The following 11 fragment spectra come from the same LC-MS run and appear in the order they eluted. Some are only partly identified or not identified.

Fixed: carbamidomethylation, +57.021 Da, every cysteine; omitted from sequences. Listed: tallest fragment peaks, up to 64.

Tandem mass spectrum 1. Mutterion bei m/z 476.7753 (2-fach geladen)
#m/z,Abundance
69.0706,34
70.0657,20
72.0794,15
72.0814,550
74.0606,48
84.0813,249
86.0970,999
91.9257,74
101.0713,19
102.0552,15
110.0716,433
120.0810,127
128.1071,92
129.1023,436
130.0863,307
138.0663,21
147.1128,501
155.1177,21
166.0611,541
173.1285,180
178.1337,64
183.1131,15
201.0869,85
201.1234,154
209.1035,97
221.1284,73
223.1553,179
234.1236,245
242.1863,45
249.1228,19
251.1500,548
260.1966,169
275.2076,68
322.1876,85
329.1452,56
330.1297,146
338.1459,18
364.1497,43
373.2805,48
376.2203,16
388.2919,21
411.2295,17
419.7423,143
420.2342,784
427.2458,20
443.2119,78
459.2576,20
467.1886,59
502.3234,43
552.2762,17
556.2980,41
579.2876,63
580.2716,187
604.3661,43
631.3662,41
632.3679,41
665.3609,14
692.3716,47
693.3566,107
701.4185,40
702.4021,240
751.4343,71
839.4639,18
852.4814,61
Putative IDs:
- IHAEQ(+0.98)IIK [very strong, 99%]
PTMs: deamidation on Q5
Formula: C43H73N11O13
Calculated mass: 951.5389 Da
Fragment ions:
m/z 147.1128: y1+ +K
m/z 260.1966: y2+ +I
m/z 373.2805: y3+ +I
m/z 502.3234: y4+ +Q(+0.98)
m/z 631.3662: y5+ +E
m/z 702.4021: y6+ +A
m/z 839.4639: y7+ +H
m/z 420.2342: y7++
m/z 251.1500: b2+ +IH
m/z 322.1876: b3+ +A
m/z 580.2716: b5+ +EQ(+0.98)
m/z 693.3566: b6+ +I
m/z 129.1023: y1-H2O+
m/z 130.0863: y1-NH3+
m/z 242.1863: y2-H2O+
m/z 411.2295: y7-H2O++
m/z 223.1553: a2+
m/z 552.2762: a5+
m/z 665.3609: a6+
m/z 201.0869: internal AE
m/z 209.1035: internal HA
m/z 330.1297: internal AEQ(+0.98)
m/z 338.1459: internal HAE
m/z 443.2119: internal AEQ(+0.98)I
m/z 467.1886: internal HAEQ(+0.98)
m/z 84.0813: imm. K-NH3
m/z 86.0970: imm. L/I
m/z 102.0552: imm. E
m/z 110.0716: imm. H

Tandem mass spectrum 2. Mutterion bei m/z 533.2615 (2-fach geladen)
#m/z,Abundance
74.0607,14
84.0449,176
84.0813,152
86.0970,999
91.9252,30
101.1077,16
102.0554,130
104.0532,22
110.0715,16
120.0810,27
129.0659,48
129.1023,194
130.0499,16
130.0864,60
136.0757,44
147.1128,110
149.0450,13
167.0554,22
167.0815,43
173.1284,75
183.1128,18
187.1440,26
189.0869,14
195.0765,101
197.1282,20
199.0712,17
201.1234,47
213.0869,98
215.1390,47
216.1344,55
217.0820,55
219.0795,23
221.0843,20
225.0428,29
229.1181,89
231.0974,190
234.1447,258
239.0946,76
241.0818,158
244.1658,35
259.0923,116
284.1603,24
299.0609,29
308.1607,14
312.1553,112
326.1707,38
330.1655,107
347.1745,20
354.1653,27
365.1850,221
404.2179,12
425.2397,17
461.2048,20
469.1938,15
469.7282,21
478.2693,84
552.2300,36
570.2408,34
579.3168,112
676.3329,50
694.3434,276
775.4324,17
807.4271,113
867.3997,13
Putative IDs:
- EEIN(+0.98)TIMSK [very strong, 99%]
PTMs: deamidation on N4
Formula: C44H76N10O18S
Calculated mass: 1064.5060 Da
Fragment ions:
m/z 147.1128: y1+ +K
m/z 234.1447: y2+ +S
m/z 365.1850: y3+ +M
m/z 478.2693: y4+ +I
m/z 579.3168: y5+ +T
m/z 694.3434: y6+ +N(+0.98)
m/z 807.4271: y7+ +I
m/z 404.2179: y7++
m/z 259.0923: b2+ +EE
m/z 129.1023: y1-H2O+
m/z 130.0864: y1-NH3+
m/z 216.1344: y2-H2O+
m/z 347.1745: y3-H2O+
m/z 676.3329: y6-H2O+
m/z 241.0818: b2-H2O+
m/z 354.1653: b3-H2O+
m/z 469.1938: b4-H2O+
m/z 570.2408: b5-H2O+
m/z 102.0554: a1+
m/z 231.0974: a2+
m/z 187.1440: internal TI-CO
m/z 189.0869: internal N(+0.98)T-CO
m/z 197.1282: internal TI-H2O
m/z 199.0712: internal N(+0.98)T-H2O
m/z 201.1234: internal IN(+0.98)-CO
m/z 215.1390: internal TI
m/z 217.0820: internal N(+0.98)T
m/z 219.0795: internal MS
m/z 229.1181: internal IN(+0.98)
m/z 312.1553: internal IN(+0.98)T-H2O
m/z 330.1655: internal IN(+0.98)T
m/z 461.2048: internal N(+0.98)TIM
m/z 74.0607: imm. T
m/z 84.0449: imm. E-H2O
m/z 84.0813: imm. K-NH3
m/z 86.0970: imm. L/I
m/z 101.1077: imm. K
m/z 104.0532: imm. M

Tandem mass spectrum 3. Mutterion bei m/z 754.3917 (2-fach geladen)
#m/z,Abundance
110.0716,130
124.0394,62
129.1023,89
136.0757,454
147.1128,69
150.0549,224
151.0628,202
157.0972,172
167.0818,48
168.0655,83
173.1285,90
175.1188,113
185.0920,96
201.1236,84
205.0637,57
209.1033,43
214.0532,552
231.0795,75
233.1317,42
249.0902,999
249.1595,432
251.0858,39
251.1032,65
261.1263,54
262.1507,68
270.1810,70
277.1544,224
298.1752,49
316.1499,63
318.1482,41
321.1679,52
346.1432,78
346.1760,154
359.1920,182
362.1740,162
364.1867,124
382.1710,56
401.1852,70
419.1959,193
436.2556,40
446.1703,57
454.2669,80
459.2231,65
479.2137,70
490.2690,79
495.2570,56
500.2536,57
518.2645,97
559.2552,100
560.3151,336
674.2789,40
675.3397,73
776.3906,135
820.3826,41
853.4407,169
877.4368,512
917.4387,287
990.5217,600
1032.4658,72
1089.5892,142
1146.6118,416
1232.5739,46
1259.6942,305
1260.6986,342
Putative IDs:
- TM(+15.99)IGVITTDANISR [very strong, 99%]
PTMs: oxidation on M2
Formula: C62H110N18O23S
Calculated mass: 1506.7712 Da
Fragment ions:
m/z 175.1188: y1+ +R
m/z 262.1507: y2+ +S
m/z 560.3151: y5+ +ANI
m/z 675.3397: y6+ +D
m/z 776.3906: y7+ +T
m/z 877.4368: y8+ +T
m/z 990.5217: y9+ +I
m/z 1089.5892: y10+ +V
m/z 1146.6118: y11+ +G
m/z 1259.6942: y12+ +I
m/z 249.0902: b2+ +TM(+15.99)
m/z 362.1740: b3+ +I
m/z 419.1959: b4+ +G
m/z 518.2645: b5+ +V
m/z 185.0920: b2-CH4SO+
m/z 231.0795: b2-H2O+
m/z 298.1752: b3-CH4SO+
m/z 401.1852: b4-H2O+
m/z 454.2669: b5-CH4SO+
m/z 500.2536: b5-H2O+
m/z 490.2690: a5+
m/z 129.1023: internal GV-CO
m/z 157.0972: internal GV
m/z 173.1285: internal IS-CO
m/z 201.1236: internal IS
m/z 233.1317: internal M(+15.99)I-CO
m/z 261.1263: internal M(+15.99)I
m/z 270.1810: internal IGV
m/z 318.1482: internal M(+15.99)IG
m/z 1260.6986: y12+ 13C

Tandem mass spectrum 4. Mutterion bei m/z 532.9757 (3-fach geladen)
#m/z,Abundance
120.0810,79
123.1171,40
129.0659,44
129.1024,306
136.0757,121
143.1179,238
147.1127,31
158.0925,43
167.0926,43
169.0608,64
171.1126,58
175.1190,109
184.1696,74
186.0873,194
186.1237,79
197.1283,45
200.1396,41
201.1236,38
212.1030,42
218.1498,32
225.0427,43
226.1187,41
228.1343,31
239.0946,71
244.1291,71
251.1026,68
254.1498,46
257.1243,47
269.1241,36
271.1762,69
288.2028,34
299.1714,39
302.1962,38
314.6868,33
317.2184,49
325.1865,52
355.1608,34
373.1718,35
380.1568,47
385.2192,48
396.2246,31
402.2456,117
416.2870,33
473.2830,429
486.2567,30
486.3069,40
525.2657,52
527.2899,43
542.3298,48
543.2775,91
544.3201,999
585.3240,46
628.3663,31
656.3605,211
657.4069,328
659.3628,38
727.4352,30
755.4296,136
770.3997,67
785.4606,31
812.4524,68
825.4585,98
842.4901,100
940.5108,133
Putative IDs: unassigned

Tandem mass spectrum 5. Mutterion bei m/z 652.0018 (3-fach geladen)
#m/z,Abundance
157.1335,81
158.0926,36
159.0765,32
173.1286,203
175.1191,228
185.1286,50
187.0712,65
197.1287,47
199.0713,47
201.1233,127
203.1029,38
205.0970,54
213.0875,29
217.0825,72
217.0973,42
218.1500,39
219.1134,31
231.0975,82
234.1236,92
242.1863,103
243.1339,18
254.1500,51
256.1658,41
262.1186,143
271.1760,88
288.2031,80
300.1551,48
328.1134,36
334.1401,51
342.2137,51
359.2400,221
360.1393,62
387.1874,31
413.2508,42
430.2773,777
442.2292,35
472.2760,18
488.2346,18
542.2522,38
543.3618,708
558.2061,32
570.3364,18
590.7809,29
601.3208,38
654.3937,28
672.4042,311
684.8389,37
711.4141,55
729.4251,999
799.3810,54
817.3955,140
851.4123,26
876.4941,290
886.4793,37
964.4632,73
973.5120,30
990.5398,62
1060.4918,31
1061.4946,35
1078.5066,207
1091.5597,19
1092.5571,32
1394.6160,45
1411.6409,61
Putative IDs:
- LKTEESEFNFGEIAALR [moderate, 75%]
Fragment ions:
m/z 175.1191: y1+ +R
m/z 288.2031: y2+ +L
m/z 359.2400: y3+ +A
m/z 430.2773: y4+ +A
m/z 543.3618: y5+ +I
m/z 672.4042: y6+ +E
m/z 729.4251: y7+ +G
m/z 876.4941: y8+ +F
m/z 990.5398: y9+ +N
m/z 242.1863: b2+ +LK
m/z 472.2760: b4+ +TE
m/z 601.3208: b5+ +E
m/z 817.3955: b7+ +SE
m/z 964.4632: b8+ +F
m/z 1078.5066: b9+ +N
m/z 1411.6409: b12+ +FGE
m/z 158.0926: y1-NH3+
m/z 271.1760: y2-NH3+
m/z 342.2137: y3-NH3+
m/z 413.2508: y4-NH3+
m/z 654.3937: y6-H2O+
m/z 711.4141: y7-H2O+
m/z 973.5120: y9-NH3+
m/z 799.3810: b7-H2O+
m/z 1060.4918: b9-H2O+
m/z 1394.6160: b12-NH3+
m/z 157.1335: internal IA-CO
m/z 159.0765: internal GE-CO
m/z 185.1286: internal IA
m/z 187.0712: internal GE
m/z 199.0713: internal ES-H2O
m/z 203.1029: internal TE-CO
m/z 205.0970: internal FG
m/z 213.0875: internal TE-H2O
m/z 217.0825: internal ES
m/z 231.0975: internal TE
m/z 234.1236: internal FN-CO
m/z 243.1339: internal EI
m/z 256.1658: internal IAA
m/z 262.1186: internal FN
m/z 300.1551: internal GEI
m/z 334.1401: internal FGE
m/z 360.1393: internal TEE
m/z 488.2346: internal KTEE
m/z 1061.4946: b9-H2O+ 13C

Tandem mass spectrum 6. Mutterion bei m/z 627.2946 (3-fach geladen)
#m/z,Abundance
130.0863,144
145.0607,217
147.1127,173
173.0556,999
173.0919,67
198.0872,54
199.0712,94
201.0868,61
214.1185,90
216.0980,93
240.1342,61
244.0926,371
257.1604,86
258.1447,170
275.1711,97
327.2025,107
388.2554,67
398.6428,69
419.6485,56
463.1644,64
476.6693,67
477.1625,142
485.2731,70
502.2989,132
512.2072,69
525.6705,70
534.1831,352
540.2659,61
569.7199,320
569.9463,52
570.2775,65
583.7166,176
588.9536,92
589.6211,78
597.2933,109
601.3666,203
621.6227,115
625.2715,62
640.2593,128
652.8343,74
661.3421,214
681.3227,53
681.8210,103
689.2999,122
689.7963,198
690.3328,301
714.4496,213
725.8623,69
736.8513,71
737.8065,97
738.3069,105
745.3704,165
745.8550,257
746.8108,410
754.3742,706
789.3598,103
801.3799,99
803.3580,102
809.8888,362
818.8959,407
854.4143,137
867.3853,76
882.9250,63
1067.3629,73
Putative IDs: no reliable match

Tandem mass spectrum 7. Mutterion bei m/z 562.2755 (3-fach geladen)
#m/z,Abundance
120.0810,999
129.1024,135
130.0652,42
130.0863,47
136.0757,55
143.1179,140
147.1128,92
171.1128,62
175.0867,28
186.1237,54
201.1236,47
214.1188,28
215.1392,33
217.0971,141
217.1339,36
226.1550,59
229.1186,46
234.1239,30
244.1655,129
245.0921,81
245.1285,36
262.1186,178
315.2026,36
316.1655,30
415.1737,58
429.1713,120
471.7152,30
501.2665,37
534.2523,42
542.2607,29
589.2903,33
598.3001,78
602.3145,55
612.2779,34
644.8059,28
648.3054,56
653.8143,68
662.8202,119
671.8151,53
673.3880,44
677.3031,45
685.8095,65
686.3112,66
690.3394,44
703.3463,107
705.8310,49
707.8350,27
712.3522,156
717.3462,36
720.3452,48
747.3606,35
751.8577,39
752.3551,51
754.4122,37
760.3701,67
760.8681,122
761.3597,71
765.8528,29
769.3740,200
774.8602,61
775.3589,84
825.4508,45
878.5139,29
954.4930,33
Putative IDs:
- FNVELSEILTGEAPK, carrying a calcium ion in place of two protons (+37.947 Da) at an undetermined site [strong, 90%]
Fragment ions:
m/z 147.1128: y1+ +K
m/z 244.1655: y2+ +P
m/z 315.2026: y3+ +A
m/z 501.2665: y5+ +GE
m/z 602.3145: y6+ +T
m/z 598.3001: y11++
m/z 662.8202: y12++ +E
m/z 712.3522: y13++ +V
m/z 769.3740: y14++ +N
m/z 262.1186: b2+ +FN
m/z 690.3394: b6+
m/z 129.1024: y1-H2O+
m/z 130.0863: y1-NH3+
m/z 226.1550: y2-H2O+
m/z 589.2903: y11-H2O++
m/z 653.8143: y12-H2O++
m/z 703.3463: y13-H2O++
m/z 760.3701: y14-H2O++
m/z 760.8681: y14-NH3++
m/z 245.0921: b2-NH3+
m/z 234.1239: a2+
m/z 186.1237: internal NV-CO
m/z 201.1236: internal LS
m/z 214.1188: internal NV
m/z 215.1392: internal LT
m/z 229.1186: internal VE
m/z 120.0810: imm. F

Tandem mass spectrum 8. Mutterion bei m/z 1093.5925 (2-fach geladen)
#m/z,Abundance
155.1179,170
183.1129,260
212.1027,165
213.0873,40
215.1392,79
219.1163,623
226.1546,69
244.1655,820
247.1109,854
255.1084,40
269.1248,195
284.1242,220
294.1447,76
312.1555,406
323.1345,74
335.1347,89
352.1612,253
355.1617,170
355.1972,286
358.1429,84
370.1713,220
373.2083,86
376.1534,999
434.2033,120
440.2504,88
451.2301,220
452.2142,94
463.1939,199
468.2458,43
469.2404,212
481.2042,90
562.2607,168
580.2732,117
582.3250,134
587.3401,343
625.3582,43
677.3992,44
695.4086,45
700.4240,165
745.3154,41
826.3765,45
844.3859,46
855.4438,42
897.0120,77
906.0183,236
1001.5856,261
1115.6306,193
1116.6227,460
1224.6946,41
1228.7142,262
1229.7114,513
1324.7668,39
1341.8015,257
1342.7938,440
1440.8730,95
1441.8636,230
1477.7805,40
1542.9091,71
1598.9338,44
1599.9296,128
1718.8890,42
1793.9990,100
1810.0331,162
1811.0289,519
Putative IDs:
- M(+15.99)VEPNGTVILN(+0.98)STLITLEPK [strong, 95%]
PTMs: oxidation on M1 and deamidation on N11
Formula: C96H164N22O33S
Calculated mass: 2185.1552 Da
Fragment ions:
m/z 244.1655: y2+ +PK
m/z 373.2083: y3+ +E
m/z 587.3401: y5+ +TL
m/z 700.4240: y6+ +I
m/z 1001.5856: y9+ +STL
m/z 1116.6227: y10+ +N(+0.98)
m/z 1229.7114: y11+ +L
m/z 1342.7938: y12+ +I
m/z 1441.8636: y13+ +V
m/z 1542.9091: y14+ +T
m/z 1599.9296: y15+ +G
m/z 1811.0289: y17+ +PN
m/z 906.0183: y17++
m/z 247.1109: b2+ +M(+15.99)V
m/z 376.1534: b3+ +E
m/z 745.3154: b7+
m/z 844.3859: b8+ +V
m/z 226.1546: y2-H2O+
m/z 355.1972: y3-H2O+
m/z 1324.7668: y12-H2O+
m/z 1793.9990: y17-NH3+
m/z 897.0120: y17-H2O++
m/z 183.1129: b2-CH4SO+
m/z 312.1555: b3-CH4SO+
m/z 358.1429: b3-H2O+
m/z 580.2732: b6-CH4SO+
m/z 826.3765: b8-H2O+
m/z 219.1163: a2+
m/z 212.1027: internal PN
m/z 215.1392: internal TL
m/z 269.1248: internal PNG
m/z 370.1713: internal PNGT
m/z 469.2404: internal PNGTV
m/z 582.3250: internal PNGTVI

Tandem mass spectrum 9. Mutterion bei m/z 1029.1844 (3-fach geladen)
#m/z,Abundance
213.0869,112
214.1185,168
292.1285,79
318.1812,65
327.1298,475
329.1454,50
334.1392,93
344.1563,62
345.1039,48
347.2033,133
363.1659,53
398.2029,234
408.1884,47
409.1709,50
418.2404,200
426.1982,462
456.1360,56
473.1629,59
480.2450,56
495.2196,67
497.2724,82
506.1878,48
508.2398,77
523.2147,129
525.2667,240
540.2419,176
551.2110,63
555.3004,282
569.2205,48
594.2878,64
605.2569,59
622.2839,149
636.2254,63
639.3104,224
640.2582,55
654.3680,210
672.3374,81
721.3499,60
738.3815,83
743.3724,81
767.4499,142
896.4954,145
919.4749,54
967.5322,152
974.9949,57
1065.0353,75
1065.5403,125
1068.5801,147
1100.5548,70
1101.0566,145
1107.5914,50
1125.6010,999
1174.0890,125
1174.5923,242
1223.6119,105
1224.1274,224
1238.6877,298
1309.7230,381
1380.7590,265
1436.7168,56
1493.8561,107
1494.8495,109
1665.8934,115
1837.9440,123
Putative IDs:
- VNPDNVVFAYQGDGDLAAIGTAEIVHAATR as its M+1 isotope [very strong, 98%]
PTMs: none
Formula: C135H210N38O45
Calculated mass: 3083.5312 Da
Fragment ions:
m/z 347.2033: y3+ +ATR
m/z 418.2404: y4+ +A
m/z 555.3004: y5+ +H
m/z 654.3680: y6+ +V
m/z 767.4499: y7+ +I
m/z 896.4954: y8+ +E
m/z 967.5322: y9+ +A
m/z 1068.5801: y10+ +T
m/z 1125.6010: y11+ +G
m/z 1238.6877: y12+ +I
m/z 1309.7230: y13+ +A
m/z 1380.7590: y14+ +A
m/z 1493.8561: y15+ +L
m/z 1665.8934: y17+ +GD
m/z 1837.9440: y19+ +GD
m/z 919.4749: y19++
m/z 1065.0353: y21++ +YQ
m/z 1100.5548: y22++ +A
m/z 1174.0890: y23++ +F
m/z 1223.6119: y24++ +V
m/z 214.1185: b2+ +VN
m/z 426.1982: b4+ +PD
m/z 540.2419: b5+ +N
m/z 639.3104: b6+ +V
m/z 738.3815: b7+ +V
m/z 1107.5914: y11-H2O+
m/z 974.9949: y20-NH3++
m/z 408.1884: b4-H2O+
m/z 409.1709: b4-NH3+
m/z 523.2147: b5-NH3+
m/z 622.2839: b6-NH3+
m/z 721.3499: b7-NH3+
m/z 398.2029: a4+
m/z 213.0869: internal PD
m/z 292.1285: internal YQ
m/z 318.1812: internal VFA
m/z 327.1298: internal NPD
m/z 329.1454: internal DNV
m/z 345.1039: internal GDGD
m/z 363.1659: internal AYQ
m/z 525.2667: internal PDNVV
m/z 672.3374: internal PDNVVF
m/z 1065.5403: y21++ 13C
m/z 1101.0566: y22++ 13C
m/z 1174.5923: y23++ 13C
m/z 1494.8495: y15+ 13C

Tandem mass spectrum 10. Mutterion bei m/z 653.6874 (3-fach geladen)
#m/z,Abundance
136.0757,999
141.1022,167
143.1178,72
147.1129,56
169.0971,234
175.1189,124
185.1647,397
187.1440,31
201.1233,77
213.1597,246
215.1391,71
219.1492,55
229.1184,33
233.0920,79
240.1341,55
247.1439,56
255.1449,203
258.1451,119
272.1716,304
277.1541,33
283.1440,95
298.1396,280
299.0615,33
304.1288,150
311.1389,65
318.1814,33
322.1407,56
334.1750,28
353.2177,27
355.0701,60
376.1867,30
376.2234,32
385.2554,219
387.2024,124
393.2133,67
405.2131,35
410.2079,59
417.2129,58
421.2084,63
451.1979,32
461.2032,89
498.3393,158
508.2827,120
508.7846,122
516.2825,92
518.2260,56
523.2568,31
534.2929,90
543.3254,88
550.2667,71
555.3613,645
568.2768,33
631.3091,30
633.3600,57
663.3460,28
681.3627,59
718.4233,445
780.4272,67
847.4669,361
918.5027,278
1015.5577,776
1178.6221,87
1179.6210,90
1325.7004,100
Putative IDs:
- VLYSAVFYPAEYGIIPR as its M+1 isotope [very strong, 99%]
PTMs: none
Formula: C96H140N20O24
Calculated mass: 1957.0349 Da
Fragment ions:
m/z 175.1189: y1+ +R
m/z 272.1716: y2+ +P
m/z 385.2554: y3+ +I
m/z 498.3393: y4+ +I
m/z 555.3613: y5+ +G
m/z 718.4233: y6+ +Y
m/z 847.4669: y7+ +E
m/z 918.5027: y8+ +A
m/z 1015.5577: y9+ +P
m/z 508.2827: y9++
m/z 1178.6221: y10+ +Y
m/z 663.3460: y11++ +F
m/z 213.1597: b2+ +VL
m/z 376.2234: b3+ +Y
m/z 534.2929: b5+ +SA
m/z 633.3600: b6+ +V
m/z 780.4272: b7+ +F
m/z 255.1449: y2-NH3+
m/z 516.2825: b5-H2O+
m/z 185.1647: a2+
m/z 141.1022: internal PA-CO
m/z 169.0971: internal PA
m/z 219.1492: internal VF-CO
m/z 240.1341: internal SAV-H2O
m/z 247.1439: internal VF
m/z 258.1451: internal SAV
m/z 277.1541: internal LY
m/z 283.1440: internal FY-CO
m/z 298.1396: internal PAE
m/z 304.1288: internal YSA-H2O
m/z 311.1389: internal FY
m/z 318.1814: internal AVF
m/z 322.1407: internal YSA
m/z 334.1750: internal YGI
m/z 405.2131: internal SAVF
m/z 410.2079: internal VFY
m/z 421.2084: internal YSAV
m/z 461.2032: internal YPAE
m/z 518.2260: internal PAEYG
m/z 631.3091: internal PAEYGI
m/z 136.0757: imm. Y
m/z 508.7846: y9++ 13C
m/z 1179.6210: y10+ 13C

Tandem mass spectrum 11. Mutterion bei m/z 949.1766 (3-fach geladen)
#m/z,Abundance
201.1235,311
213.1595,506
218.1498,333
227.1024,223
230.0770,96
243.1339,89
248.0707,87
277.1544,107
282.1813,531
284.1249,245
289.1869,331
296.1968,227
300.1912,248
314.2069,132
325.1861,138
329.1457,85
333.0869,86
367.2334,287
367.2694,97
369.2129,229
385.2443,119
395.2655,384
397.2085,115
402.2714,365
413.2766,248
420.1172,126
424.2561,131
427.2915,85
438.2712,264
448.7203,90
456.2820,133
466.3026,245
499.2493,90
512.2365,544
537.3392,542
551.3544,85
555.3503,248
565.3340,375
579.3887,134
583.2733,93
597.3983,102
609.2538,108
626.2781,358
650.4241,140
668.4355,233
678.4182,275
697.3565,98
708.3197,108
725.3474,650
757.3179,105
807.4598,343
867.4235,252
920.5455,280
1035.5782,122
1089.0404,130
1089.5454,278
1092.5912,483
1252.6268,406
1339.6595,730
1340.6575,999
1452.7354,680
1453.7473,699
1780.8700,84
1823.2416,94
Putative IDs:
- VLSIIAAPEGIDNVLSCGDIELYLAAK as its M+1 isotope [very strong, 98%]
PTMs: only the fixed ones
Formula: C127H210N30O41S
Calculated mass: 2843.4990 Da
Fragment ions:
m/z 218.1498: y2+ +AK
m/z 289.1869: y3+ +A
m/z 402.2714: y4+ +L
m/z 565.3340: y5+ +Y
m/z 678.4182: y6+ +L
m/z 807.4598: y7+ +E
m/z 920.5455: y8+ +I
m/z 1035.5782: y9+ +D
m/z 1092.5912: y10+ +G
m/z 1252.6268: y11+ +C
m/z 1339.6595: y12+ +S
m/z 1452.7354: y13+ +L
m/z 1780.8700: y16+ +DNV
m/z 1089.0404: y20++
m/z 213.1595: b2+ +VL
m/z 300.1912: b3+ +S
m/z 413.2766: b4+ +I
m/z 597.3983: b6+ +IA
m/z 668.4355: b7+ +A
m/z 201.1235: y2-NH3+
m/z 385.2443: y4-NH3+
m/z 282.1813: b3-H2O+
m/z 395.2655: b4-H2O+
m/z 579.3887: b6-H2O+
m/z 650.4241: b7-H2O+
m/z 227.1024: internal PE
m/z 230.0770: internal DN
m/z 243.1339: internal IE
m/z 248.0707: internal SC
m/z 277.1544: internal LY
m/z 284.1249: internal PEG
m/z 296.1968: internal LSI-H2O
m/z 314.2069: internal LSI
m/z 329.1457: internal DNV
m/z 333.0869: internal CGD
m/z 397.2085: internal PEGI
m/z 420.1172: internal SCGD
m/z 427.2915: internal LSII
m/z 512.2365: internal PEGID
m/z 626.2781: internal PEGIDN
m/z 1089.5454: y20++ 13C
m/z 1340.6575: y12+ 13C
m/z 1453.7473: y13+ 13C

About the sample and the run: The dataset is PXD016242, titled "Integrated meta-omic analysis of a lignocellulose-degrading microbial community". The protease here was trypsin. Spectra were recorded on Q Exactive using HCD fragmentation.